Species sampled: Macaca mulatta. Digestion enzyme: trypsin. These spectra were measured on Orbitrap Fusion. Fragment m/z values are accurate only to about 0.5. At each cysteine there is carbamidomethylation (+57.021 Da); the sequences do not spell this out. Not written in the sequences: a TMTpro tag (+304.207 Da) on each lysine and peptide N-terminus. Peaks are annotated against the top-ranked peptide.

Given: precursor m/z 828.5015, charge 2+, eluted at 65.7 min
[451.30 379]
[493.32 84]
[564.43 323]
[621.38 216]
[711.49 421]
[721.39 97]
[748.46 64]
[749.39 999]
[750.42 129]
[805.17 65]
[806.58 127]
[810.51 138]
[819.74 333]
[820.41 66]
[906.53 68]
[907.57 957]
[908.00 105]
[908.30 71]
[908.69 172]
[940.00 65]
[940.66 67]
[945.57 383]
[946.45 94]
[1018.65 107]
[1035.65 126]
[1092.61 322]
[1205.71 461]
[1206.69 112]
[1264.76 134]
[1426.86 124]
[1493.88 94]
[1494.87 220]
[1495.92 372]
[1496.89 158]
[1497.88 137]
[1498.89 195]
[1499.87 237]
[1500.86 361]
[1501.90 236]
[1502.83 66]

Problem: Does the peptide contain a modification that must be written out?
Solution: No, none to report.

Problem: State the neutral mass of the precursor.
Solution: 1654.988 Da, i.e. (m/z − 1.00728) × 2.

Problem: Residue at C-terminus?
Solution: Lysine, i.e. K.

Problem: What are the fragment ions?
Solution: y1 at 451.30 | y2 at 564.43 | y3 at 711.49 | y4 at 810.51 | y5 at 907.57 | y6 at 1035.65 | y8 at 1264.76 | b2 at 493.32 | b3 at 621.38 | b4 at 749.39 | b6 at 945.57 | b7 at 1092.61 | b8 at 1205.71 | y6-NH3 at 1018.65 | a4 at 721.39 | prec-H2O++ at 819.74 | b4 13C at 750.42 | b6 13C at 946.45 | b8 13C at 1206.69

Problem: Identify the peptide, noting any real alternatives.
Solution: STQQPVFLK
Probability correct: 99%

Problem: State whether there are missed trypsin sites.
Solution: None.

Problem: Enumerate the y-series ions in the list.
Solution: y1, y2, y3, y4, y5, y6 and y8.

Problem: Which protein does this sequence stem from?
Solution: Cation-independent mannose-6-phosphate receptor (IGF2R, F6RDI1), residues 1336 to 1344; it is shared, with other genes numbering 1.